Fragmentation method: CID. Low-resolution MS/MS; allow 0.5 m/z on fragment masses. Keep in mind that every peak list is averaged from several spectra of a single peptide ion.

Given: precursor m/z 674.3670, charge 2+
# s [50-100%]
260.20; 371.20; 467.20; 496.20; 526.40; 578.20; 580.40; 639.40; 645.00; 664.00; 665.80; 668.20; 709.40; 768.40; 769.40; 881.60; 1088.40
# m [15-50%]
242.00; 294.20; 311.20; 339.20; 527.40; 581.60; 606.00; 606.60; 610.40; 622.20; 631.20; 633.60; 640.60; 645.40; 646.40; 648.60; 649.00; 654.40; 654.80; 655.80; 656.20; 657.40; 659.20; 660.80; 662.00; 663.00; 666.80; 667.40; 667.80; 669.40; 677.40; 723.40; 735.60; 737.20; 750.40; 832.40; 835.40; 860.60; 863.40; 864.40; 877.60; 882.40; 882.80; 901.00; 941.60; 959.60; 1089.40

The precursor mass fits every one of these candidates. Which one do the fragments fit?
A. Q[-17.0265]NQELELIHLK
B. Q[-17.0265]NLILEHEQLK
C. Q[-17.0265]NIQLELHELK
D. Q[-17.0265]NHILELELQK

It's C: Q[-17.0265]NIQLELHELK.

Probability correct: 0.99
Fragment matches:
260.20	y2
311.20	a3
339.20	b3
467.20	b4
526.40	y4
580.40	b5
581.60	b5 isotope
639.40	y5
640.60	y5 isotope
709.40	b6
768.40	y6
881.60	y7
882.40	y7 isotope
959.60	b8